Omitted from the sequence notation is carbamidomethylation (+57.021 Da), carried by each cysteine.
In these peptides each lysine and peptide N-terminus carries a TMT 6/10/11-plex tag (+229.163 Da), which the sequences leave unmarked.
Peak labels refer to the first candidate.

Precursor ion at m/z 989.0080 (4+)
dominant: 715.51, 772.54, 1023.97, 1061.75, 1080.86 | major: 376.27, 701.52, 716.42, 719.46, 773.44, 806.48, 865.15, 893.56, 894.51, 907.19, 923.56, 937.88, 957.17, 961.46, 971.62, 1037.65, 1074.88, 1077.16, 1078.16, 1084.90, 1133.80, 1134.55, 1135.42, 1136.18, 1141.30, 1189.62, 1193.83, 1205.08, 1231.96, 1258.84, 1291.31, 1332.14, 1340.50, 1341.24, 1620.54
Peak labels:
y(1) 376.27
y(4) 715.51
y(4) M+1 716.42
y(5) 772.54
y(5) M+1 773.44
b(6)-H2O 961.46
b(16) 2+ 1077.16
b(17) 2+ 1133.80
y(18) 2+ 1135.42
b(21) 2+ 1340.50
Sequence: ELYGTWEMLCGNEVQILSNLVMEELGPELK
Conf.: possible
Neutral mass: 3952.003 Da

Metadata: Sample source (organism): Homo sapiens. For digestion, trypsin was used. Instrument: Orbitrap Fusion Lumos; fragmentation: CID. Fragment tolerance: 0.5 m/z.